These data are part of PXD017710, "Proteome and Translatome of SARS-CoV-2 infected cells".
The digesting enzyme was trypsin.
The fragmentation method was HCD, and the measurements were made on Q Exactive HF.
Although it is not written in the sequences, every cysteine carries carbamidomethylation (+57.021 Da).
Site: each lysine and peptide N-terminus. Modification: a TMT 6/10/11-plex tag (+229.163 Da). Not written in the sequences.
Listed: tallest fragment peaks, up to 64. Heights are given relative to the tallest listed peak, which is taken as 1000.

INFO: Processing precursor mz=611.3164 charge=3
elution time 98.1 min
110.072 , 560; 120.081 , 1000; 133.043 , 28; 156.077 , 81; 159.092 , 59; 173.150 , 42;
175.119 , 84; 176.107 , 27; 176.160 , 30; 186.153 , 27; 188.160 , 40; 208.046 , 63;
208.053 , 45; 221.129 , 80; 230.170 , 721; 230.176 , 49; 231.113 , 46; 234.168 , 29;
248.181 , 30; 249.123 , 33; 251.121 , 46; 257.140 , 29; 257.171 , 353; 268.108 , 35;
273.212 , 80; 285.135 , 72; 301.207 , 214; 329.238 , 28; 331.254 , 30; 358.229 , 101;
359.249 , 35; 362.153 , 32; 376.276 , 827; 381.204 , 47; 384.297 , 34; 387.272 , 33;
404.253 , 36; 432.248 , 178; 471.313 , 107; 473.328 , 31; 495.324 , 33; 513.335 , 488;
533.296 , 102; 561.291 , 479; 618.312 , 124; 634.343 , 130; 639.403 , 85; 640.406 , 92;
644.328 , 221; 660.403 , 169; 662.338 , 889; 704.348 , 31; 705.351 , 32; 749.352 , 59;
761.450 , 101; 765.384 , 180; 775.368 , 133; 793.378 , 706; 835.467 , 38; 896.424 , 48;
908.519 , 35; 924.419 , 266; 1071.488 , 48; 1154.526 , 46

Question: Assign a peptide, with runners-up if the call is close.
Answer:
* AMETMMFTFHK	0.99

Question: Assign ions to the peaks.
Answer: 120.081 -> imm F, 662.338 -> b4, 376.276 -> y1, 230.170 -> whole tag, 793.378 -> b5, 110.072 -> imm H, 513.335 -> y2, 561.291 -> b3, 257.171 -> y2^2+, 924.419 -> b6, 644.328 -> b4-H2O, 301.207 -> b1, 765.384 -> a5, 432.248 -> b2, 660.403 -> y3, 775.368 -> b5-H2O, 634.343 -> a4, 533.296 -> a3, 761.450 -> y4, 221.129 -> int(FT-CO), 273.212 -> a1, 285.135 -> int(FH), 1071.488 -> b7, 896.424 -> a6, 231.113 -> int(FT-H2O), 1154.526 -> b8-H2O, 404.253 -> a2, 908.519 -> y5, 359.249 -> y1-NH3, 495.324 -> y2-H2O, 249.123 -> int(FT), 257.140 -> int(FH-CO)